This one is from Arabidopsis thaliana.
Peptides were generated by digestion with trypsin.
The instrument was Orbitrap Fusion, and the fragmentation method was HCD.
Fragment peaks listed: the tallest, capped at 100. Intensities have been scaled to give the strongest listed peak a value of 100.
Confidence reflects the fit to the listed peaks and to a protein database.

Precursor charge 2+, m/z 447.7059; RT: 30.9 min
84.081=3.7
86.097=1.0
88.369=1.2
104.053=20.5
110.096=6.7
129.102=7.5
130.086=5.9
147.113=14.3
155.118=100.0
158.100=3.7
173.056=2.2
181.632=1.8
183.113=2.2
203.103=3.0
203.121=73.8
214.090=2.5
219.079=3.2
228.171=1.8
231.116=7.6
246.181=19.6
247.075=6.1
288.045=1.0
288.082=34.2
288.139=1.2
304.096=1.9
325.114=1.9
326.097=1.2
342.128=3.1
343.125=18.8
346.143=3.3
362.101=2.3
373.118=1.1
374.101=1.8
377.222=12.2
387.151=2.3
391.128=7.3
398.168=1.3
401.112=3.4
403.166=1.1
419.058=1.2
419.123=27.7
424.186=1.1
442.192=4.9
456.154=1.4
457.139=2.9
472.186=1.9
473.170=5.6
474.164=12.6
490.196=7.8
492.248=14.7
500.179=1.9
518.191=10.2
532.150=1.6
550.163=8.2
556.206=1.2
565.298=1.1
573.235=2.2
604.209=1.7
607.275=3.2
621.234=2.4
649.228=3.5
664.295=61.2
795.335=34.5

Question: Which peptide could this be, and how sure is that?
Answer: VMGDDMVK
Match confidence: 99%

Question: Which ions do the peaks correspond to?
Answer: 147.113 = y1; 246.181 = y2; 377.222 = y3; 492.248 = y4; 607.275 = y5; 664.295 = y6; 795.335 = y7; 398.168 = y7²⁺; 231.116 = b2; 288.139 = b3; 403.166 = b4; 518.191 = b5; 649.228 = b6; 129.102 = y1-H2O; 130.086 = y1-NH3; 228.171 = y2-H2O; 500.179 = b5-H2O; 203.121 = a2; 490.196 = a5; 621.234 = a6; 173.056 = int GD; 219.079 = int DM-CO; 247.075 = int DM; 288.082 = int GDD; 304.096 = int MGD; 346.143 = int DMV; 362.101 = int DDM; 419.123 = int MGDD; 84.081 = imm K-NH3; 104.053 = imm M

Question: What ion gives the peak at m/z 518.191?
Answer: The peak at m/z 518.191 comes from b5, that is, the first 5 residues (VMGDD), charge 1+.